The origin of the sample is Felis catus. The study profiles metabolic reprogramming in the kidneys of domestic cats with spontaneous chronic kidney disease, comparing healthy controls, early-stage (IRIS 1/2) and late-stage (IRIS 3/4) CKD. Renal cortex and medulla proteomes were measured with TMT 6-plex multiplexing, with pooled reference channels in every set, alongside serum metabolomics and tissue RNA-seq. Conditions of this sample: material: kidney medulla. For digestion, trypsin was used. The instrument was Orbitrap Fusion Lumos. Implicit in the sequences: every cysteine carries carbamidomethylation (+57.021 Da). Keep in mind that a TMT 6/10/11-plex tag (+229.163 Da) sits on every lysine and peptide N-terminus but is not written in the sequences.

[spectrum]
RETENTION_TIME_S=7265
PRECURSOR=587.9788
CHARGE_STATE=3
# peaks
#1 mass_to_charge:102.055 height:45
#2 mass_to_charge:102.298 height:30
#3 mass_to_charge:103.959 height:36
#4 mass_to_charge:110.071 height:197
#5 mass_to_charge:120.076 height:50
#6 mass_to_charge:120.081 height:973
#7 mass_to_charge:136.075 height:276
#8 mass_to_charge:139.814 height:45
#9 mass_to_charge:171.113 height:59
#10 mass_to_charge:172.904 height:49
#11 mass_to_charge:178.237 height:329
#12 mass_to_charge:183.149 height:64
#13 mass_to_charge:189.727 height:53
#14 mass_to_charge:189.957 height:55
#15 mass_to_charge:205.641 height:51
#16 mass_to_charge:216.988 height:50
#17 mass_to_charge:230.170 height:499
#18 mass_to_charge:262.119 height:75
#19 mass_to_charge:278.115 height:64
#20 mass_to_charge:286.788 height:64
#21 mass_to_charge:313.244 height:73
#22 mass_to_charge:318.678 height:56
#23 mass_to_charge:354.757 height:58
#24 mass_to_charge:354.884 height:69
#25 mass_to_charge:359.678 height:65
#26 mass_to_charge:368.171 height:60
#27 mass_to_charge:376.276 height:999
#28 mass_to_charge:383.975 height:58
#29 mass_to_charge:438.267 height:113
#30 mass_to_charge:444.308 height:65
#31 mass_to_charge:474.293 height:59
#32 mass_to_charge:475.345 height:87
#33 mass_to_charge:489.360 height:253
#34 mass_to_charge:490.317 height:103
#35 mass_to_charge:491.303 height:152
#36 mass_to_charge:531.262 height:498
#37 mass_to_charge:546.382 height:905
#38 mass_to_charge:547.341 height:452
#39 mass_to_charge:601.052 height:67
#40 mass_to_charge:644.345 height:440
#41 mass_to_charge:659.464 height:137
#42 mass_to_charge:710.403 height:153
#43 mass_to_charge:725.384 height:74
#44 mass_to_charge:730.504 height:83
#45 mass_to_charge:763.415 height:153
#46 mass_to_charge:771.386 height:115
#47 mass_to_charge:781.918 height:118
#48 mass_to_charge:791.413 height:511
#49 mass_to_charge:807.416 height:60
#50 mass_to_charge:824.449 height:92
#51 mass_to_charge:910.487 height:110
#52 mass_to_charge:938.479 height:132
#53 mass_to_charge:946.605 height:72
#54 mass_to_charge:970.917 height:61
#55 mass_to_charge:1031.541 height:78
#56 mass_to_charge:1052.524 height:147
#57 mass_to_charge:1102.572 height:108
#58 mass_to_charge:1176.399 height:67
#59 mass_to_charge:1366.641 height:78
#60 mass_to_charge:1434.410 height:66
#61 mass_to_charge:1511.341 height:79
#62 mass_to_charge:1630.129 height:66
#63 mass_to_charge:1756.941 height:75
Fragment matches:
y1	376.276
Imm-F	120.081
b5	791.413
cleaved tag	230.170
b3	531.262
y3	547.341
b4	644.345
Imm-Y	136.075
a5	763.415
y4	710.403
b7	1052.524
b6	938.479
a6	910.487
y2	490.317
y5	824.449
internal-FN	262.119
internal-NY	278.115
y5-NH3	807.416
Imm-E	102.055
Top hit: GEDLFFNYGNK, 99%
Modified residues: only the fixed ones
Share of listed intensity explained: 56%
Cleavages seen: 8 of 10
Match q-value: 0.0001
Protein: Mannose receptor C-type 1 (MRC1, A0ABI7XE34)
Taxon: Felis catus
Neutral mass: 1760.915 Da
Order taken from the database: G1-D3